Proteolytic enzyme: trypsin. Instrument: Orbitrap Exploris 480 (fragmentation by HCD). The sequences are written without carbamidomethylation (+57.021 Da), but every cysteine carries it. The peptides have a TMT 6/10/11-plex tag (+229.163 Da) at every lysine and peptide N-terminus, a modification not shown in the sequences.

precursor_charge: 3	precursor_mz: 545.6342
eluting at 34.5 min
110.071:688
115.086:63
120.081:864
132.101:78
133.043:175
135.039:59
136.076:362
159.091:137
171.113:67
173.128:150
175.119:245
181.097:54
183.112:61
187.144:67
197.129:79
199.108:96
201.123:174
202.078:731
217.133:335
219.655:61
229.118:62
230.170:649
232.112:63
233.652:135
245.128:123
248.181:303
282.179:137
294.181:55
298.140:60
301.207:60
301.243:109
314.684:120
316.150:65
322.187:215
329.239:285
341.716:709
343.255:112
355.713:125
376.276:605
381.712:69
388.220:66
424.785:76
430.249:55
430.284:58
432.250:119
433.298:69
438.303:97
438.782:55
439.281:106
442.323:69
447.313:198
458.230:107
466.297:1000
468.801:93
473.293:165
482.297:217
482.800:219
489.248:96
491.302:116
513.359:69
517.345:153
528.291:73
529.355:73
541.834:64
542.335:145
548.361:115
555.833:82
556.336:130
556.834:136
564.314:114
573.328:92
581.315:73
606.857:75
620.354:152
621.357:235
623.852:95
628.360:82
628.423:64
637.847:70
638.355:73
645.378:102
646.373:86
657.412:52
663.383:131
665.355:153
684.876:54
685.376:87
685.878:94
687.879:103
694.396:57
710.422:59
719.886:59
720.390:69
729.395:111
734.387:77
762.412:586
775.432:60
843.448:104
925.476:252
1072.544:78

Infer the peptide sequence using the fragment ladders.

The precursor m/z of 545.6342 at charge 3+ translates to a neutral mass of 1633.881 Da.

y series from the C-terminal end, starting value H2O + H+ (19.018):
y1 175.119: +156.101 = R
y2 322.187: +147.068 = F
y4 564.314: +242.127 = maybe E + L/I; order not shown
y5 665.355: +101.041 = T
y6 762.412: +97.057 = P
y7 925.476: +163.064 = Y
y8 1072.544: +147.068 = F
Delta mass, final y ion to intact peptide (MH+): 562.34 = a gap that this step does not resolve

The b series goes from the N-terminus, and its starting value is a proton (1.007):
b1 329.239: +328.232 = V with the terminal +229.16
b2 466.297: +137.058 = H
b4 710.422: +244.125 = maybe F + P, or L/I + M; order not shown

Across the two ladders, b 466.297 to the complement of y 1072.544: 97.05 = P

These singly charged ions give only part of the sequence: VHPFYPT[gap 242.127]FR.

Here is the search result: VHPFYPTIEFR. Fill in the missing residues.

242.127: IE, 242.127 by calculation
Calculated mass 1633.882 Da; observed 1633.881 Da.

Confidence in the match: very high
Labelled peaks: immonium H 110.071 | immonium F 120.081 | immonium Y 136.076 | y1 175.119 | cleaved tag 230.170 | b2++ 233.652 | b3++ 282.179 | a1 301.243 | y2 322.187 | b1 329.239 | b4++ 355.713 | y6++ 381.712 | a2 438.303 | b2 466.297 | y4 564.314 | y5 665.355 | b4 710.422 | y6 762.412 | y7 925.476 | y8 1072.544